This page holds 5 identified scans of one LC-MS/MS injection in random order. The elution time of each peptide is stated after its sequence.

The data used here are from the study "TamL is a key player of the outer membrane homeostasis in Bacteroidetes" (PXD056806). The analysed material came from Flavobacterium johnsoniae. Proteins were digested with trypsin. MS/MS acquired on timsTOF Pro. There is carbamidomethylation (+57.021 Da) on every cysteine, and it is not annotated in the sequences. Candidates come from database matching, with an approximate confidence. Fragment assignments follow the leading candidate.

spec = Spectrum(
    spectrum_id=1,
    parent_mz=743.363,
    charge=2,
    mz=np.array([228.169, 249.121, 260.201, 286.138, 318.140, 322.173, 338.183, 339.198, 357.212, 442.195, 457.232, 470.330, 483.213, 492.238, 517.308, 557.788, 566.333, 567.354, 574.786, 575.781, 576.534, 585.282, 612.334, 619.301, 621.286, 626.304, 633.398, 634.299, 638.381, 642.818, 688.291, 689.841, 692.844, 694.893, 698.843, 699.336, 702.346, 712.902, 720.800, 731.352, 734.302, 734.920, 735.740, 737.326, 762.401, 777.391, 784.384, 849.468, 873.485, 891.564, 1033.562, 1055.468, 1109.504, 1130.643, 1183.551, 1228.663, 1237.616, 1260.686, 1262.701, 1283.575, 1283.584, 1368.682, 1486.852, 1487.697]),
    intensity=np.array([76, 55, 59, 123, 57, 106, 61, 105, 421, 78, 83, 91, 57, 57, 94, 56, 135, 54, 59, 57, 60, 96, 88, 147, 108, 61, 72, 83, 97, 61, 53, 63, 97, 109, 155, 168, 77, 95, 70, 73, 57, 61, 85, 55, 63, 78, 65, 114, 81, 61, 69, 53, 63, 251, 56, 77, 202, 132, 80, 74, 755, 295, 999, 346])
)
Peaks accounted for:
- y9, 1109.504
- y10, 1237.616
- y10(2+), 619.301
- y11(2+), 692.844
- b2, 249.121
- b4, 492.238
- b5, 621.286
- b6, 777.391
- b8, 1055.468
- b10, 1283.584
- b11(2+), 698.843
- b9-H2O(2+), 575.781
- b11-H2O(2+), 689.841
Match: TFKDERYDLDLA
Conf.: very high, 99%
Probable second peptide in the scan: VKEPIASEYPLIK (2+), giving b2 228.169, b3 357.212, y4 470.330, y5 633.398, b6 638.381, y7 849.468, y10 1130.643
Recorded at 51.6 min

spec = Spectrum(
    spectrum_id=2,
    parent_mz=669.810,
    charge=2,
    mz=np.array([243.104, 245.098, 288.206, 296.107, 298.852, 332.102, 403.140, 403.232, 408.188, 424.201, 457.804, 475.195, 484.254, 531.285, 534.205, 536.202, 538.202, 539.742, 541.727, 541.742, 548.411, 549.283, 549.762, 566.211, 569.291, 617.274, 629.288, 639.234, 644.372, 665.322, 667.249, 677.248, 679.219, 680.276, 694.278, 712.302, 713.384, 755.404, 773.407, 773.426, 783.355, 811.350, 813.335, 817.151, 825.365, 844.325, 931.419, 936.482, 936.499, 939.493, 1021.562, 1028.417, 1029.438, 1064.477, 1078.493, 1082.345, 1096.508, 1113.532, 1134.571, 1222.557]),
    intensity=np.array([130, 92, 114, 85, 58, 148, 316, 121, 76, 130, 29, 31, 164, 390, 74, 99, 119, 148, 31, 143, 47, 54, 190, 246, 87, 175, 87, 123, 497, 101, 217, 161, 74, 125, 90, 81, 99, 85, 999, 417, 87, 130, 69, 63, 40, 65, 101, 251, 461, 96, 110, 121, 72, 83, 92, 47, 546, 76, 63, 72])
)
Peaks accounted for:
- y2, 288.206
- y3, 403.232
- y4, 531.285
- y5, 644.372
- y6, 773.407
- y7, 936.482
- y8, 1096.508
- b4, 243.104
- b5, 403.140
- b6, 566.211
- y6-H2O, 755.404
- y8-H2O, 1078.493
- y8-H2O(2+), 539.742
- b7-H2O, 677.248
Match: GGGACYELQDLR
Conf.: very high, 99%
Recorded at 45.0 min

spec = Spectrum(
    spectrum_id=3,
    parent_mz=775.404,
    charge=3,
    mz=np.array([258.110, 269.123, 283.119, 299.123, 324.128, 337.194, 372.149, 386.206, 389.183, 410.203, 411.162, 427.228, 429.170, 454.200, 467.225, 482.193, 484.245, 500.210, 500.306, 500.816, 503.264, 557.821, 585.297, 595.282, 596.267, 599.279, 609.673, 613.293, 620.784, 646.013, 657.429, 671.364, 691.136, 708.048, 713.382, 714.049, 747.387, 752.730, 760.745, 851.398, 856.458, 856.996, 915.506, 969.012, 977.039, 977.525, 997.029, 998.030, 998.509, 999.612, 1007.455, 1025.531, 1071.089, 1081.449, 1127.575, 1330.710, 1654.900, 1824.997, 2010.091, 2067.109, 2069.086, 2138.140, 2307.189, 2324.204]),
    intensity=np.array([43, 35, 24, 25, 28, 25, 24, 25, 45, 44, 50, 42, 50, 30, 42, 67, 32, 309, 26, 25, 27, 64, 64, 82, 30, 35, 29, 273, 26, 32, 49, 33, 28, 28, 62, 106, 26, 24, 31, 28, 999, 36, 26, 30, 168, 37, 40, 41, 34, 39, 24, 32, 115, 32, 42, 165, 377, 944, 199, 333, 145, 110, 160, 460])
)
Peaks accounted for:
- y7, 657.429
- y9, 999.612
- y9(2+), 500.306
- y10(2+), 557.821
- y12, 1330.710
- y15, 1654.900
- y16(2+), 856.458
- y17, 1824.997
- y18(2+), 977.039
- y19, 2010.091
- y20, 2067.109
- y21, 2138.140
- y21(3+), 713.382
- b3, 258.110
- b5, 372.149
- b6, 500.210
- b7, 613.293
- y19-NH3(2+), 997.029
- y20-NH3(2+), 1025.531
- b6-H2O, 482.193
- b7-H2O, 595.282
- b7-NH3, 596.267
- a7, 585.297
- prec, 2324.204
- int(GPN), 269.123
Match: ADAGGQIGPNLTDDRWILGGGIK
Conf.: very high, 99%
Recorded at 73.5 min

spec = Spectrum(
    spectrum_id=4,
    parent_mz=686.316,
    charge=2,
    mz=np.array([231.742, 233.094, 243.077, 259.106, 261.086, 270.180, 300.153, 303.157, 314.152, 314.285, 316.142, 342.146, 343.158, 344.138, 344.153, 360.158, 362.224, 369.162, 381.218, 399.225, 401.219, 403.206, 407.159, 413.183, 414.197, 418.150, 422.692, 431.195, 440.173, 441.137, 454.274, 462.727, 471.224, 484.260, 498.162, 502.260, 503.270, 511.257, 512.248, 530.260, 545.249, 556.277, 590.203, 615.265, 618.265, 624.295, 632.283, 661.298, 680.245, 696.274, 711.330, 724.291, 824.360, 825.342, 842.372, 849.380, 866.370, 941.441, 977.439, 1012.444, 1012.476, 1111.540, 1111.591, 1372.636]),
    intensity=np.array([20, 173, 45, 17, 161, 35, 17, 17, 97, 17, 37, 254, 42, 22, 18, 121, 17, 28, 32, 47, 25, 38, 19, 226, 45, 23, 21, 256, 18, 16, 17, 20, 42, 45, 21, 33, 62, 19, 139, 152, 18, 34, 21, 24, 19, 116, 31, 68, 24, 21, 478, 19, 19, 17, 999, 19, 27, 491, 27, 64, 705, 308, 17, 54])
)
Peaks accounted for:
- y3, 381.218
- y5, 624.295
- y6, 711.330
- y7, 842.372
- y8, 941.441
- y8(2+), 471.224
- y9, 1012.476
- y10, 1111.540
- y10(2+), 556.277
- b2, 261.086
- b3, 360.158
- b4, 431.195
- b5, 530.260
- b6, 661.298
- y7-H2O, 824.360
- y7-NH3, 825.342
- b2-H2O, 243.077
- b3-H2O, 342.146
- b4-H2O, 413.183
- b5-H2O, 512.248
- a2, 233.094
- int(VAV), 270.180
- int(MVAV), 401.219
- int(NEY), 407.159
Match: EMVAVMSNEYAK
Conf.: very high, 99%
Recorded at 44.2 min

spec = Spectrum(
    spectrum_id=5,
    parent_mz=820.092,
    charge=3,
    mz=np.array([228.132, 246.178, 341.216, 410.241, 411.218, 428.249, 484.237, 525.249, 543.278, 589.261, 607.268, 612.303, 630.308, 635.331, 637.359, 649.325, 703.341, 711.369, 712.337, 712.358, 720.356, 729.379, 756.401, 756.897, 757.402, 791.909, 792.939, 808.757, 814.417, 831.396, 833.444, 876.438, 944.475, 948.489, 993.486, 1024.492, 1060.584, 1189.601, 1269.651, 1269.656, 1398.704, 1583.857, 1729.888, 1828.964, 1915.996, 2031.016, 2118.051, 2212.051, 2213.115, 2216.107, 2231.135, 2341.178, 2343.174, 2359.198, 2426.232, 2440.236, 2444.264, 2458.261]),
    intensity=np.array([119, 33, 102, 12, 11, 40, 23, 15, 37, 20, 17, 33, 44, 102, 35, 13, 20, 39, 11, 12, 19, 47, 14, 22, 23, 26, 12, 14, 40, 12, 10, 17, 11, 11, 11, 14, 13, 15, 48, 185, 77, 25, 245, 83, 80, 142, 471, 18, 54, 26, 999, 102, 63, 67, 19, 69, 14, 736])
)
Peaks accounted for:
- y2, 246.178
- y5, 637.359
- y11, 1269.656
- y11(2+), 635.331
- y12, 1398.704
- y13(2+), 756.401
- y14(2+), 791.909
- y15, 1729.888
- y16, 1828.964
- y17, 1915.996
- y18, 2031.016
- y19, 2118.051
- y20, 2231.135
- y21, 2359.198
- b2, 228.132
- b3, 341.216
- b4, 428.249
- b5, 543.278
- b6, 630.308
- b7, 729.379
- b8, 876.438
- b10, 1060.584
- b11, 1189.601
- b20, 2213.115
- y21-H2O, 2341.178
- b4-H2O, 410.241
- b4-NH3, 411.218
- b6-H2O, 612.303
- b7-H2O, 711.369
- b7-NH3, 712.358
- b12-NH3, 1269.651
- prec-NH3(3+), 814.417
- prec, 2458.261
- y13(2+) M+1, 756.897
- y13(2+) M+2, 757.402
Match: VQLSDSVFAIEPNNHAVYLDVK
Conf.: very high, 99%
Recorded at 73.7 min